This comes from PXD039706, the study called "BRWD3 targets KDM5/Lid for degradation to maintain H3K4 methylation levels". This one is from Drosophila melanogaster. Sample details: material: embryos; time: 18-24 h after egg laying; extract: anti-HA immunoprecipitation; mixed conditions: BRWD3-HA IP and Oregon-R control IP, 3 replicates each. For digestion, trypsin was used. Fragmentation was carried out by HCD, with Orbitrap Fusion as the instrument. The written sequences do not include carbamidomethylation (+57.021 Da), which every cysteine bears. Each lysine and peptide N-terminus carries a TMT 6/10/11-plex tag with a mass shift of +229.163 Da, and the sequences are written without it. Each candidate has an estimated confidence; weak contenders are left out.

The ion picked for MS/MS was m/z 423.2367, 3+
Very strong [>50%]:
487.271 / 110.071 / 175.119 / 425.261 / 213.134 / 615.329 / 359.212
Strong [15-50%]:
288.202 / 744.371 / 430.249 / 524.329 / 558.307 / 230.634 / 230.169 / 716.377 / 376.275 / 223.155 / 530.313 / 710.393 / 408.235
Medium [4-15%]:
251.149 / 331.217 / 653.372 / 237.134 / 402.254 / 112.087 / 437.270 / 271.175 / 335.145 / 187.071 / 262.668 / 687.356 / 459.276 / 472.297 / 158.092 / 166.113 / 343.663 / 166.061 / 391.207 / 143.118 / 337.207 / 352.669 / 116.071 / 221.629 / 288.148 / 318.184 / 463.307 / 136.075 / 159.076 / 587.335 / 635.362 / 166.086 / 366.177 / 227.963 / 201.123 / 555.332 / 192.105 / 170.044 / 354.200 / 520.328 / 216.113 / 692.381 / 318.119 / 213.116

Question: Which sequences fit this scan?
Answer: EAGAGEVHIR [very high]

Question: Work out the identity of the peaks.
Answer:
| m/z | ion |
|---|---|
| 487.271 | b3 |
| 110.071 | immonium H |
| 175.119 | y1 |
| 425.261 | y3 |
| 213.134 | y3^2 |
| 615.329 | b5 |
| 359.212 | b1 |
| 288.202 | y2 |
| 744.371 | b6 |
| 430.249 | b2 |
| 524.329 | y4 |
| 558.307 | b4 |
| 230.169 | cleaved tag |
| 716.377 | a6 |
| 223.155 | internal-HI-28 |
| 530.313 | a4 |
| 710.393 | y6 |
| 408.235 | y3-17 |
| 251.149 | internal-HI |
| 331.217 | a1 |
| 653.372 | y5 |
| 237.134 | internal-VH |
| 402.254 | a2 |
| 112.087 | immonium R-17 |
| 271.175 | y2-17 |
| 187.071 | internal-GE |
| 262.668 | y4^2 |
| 459.276 | a3 |
| 158.092 | y1-17 |
| 318.184 | y5-18^2 |
| 159.076 | internal-GE-28 |
| 587.335 | a5 |
| 635.362 | y5-18 |
| 366.177 | internal-EVH |
| 692.381 | y6-18 |

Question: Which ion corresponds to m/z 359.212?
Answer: The peak at m/z 359.212 is assigned to b1, which represents the first residue (E), charge 1+.

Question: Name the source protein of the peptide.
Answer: histone acetyltransferase (nej, M9MS40), residues 1978 to 1987.

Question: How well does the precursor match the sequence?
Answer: Theory gives m/z 423.2367; the error is then -0.1 ppm.

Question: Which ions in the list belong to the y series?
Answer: y1, y2, y3, y4, y5 and y6.